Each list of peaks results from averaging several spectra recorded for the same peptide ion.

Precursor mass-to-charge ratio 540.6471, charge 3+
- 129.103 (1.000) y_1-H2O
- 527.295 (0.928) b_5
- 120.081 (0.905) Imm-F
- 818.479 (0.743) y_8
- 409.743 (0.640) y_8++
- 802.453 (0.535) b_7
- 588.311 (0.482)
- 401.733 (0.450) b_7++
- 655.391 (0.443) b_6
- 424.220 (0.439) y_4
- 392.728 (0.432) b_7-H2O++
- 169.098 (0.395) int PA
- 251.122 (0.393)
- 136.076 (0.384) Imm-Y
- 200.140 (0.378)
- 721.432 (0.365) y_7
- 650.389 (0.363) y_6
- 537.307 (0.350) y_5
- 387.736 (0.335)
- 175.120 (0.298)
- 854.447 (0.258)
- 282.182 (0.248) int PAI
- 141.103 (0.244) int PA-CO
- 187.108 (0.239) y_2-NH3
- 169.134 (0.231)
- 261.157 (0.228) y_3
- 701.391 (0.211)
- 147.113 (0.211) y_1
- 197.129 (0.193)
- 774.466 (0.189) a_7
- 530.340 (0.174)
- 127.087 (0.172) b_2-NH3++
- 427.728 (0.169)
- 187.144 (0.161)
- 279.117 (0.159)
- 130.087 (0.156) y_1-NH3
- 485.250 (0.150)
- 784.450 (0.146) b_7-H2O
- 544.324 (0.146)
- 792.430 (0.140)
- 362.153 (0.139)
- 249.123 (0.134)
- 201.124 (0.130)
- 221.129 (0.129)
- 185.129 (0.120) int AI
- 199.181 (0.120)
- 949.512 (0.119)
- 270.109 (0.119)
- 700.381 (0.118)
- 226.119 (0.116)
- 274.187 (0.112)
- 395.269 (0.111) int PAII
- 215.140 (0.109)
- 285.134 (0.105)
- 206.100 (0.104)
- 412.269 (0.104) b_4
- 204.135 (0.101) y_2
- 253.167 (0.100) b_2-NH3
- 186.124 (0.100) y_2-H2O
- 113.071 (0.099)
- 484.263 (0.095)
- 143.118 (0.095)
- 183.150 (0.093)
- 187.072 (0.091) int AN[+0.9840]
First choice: LRAAN[+0.9840]KFPAIIYGGK
Confidence in the match: firm
Also possible: none close
Chemical formula: C76H122N20O19; Calculated monoisotopic mass: 1618.9195 Da; Intensity explained: 65%; Source protein: Large ribosomal subunit protein bL25 (rplY, P68919); Position in protein: 20-34; Stretches of unproven order: L1-A4

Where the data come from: Sample source (organism): Escherichia coli. Fragmentation method: HCD.